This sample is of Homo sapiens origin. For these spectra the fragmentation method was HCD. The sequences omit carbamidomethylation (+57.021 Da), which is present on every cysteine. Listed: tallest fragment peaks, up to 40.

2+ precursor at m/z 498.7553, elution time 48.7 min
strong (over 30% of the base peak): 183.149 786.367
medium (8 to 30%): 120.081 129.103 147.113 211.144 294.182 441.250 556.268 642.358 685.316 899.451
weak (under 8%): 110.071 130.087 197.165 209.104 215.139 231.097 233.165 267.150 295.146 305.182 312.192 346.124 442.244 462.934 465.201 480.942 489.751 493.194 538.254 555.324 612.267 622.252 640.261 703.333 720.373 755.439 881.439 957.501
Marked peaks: 147.113 y(1), 294.182 y(2), 441.250 y(3), 685.316 y(5), 786.367 y(6), 899.451 y(7), 211.144 b(2), 312.192 b(3), 703.333 b(6), 129.103 y(1)-18, 130.087 y(1)-17, 881.439 y(7)-18, 538.254 b(5)-18, 183.149 a(2), 489.751 p-18^2, 215.139 int IT, 231.097 int TE, 267.150 int FF-28, 295.146 int FF, 346.124 int TED, 493.194 int TEDF, 120.081 F immonium
Likeliest peptide: PITEDFFK [firm]
Mods: none
Chemical formula: C48H69N9O14
Theoretical neutral mass: 995.4964 Da
Share of listed intensity explained: 85%
Bond coverage: 6 of 7
Species: Homo sapiens